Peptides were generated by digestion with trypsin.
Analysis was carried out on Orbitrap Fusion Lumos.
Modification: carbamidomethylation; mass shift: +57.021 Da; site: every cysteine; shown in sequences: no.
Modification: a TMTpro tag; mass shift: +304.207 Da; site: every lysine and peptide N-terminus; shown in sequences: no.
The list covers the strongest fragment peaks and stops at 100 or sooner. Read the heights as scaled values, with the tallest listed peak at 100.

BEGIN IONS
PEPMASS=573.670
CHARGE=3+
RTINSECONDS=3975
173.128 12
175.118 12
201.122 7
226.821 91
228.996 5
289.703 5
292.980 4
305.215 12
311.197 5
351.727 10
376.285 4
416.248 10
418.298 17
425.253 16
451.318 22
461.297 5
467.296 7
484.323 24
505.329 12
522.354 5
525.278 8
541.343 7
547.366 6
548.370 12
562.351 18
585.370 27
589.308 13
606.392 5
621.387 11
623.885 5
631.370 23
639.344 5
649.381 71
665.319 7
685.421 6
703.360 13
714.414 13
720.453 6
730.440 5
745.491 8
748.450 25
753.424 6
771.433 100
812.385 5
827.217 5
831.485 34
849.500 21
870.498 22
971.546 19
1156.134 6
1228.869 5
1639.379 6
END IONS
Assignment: LSGSVTVGETPVIR
ID confidence: 0.99
Modified residues: only the fixed ones
Calculated mass: 1717.9899 Da
Intensity explained: 62%
Measured neutral mass: 1717.988 Da
Residues the ladder does not order: P11-I13
Explained peaks: {"y(1)": 175.118, "y(4)": 484.323, "y(5)": 585.370, "y(6)": 714.414, "y(7)": 771.433, "y(8)": 870.498, "y(9)": 971.546, "b(1)": 418.298, "b(2)": 505.329, "b(3)": 562.351, "b(4)": 649.381, "b(5)": 748.450, "b(6)": 849.500, "y(4)-NH3": 467.296, "y(7)-H2O": 753.424, "b(4)-H2O": 631.370, "b(5)-H2O": 730.440, "b(6)-H2O": 831.485, "a(4)": 621.387, "a(5)": 720.453, "int. VT-CO": 173.128, "int. VT": 201.122, "intact tag": 305.215}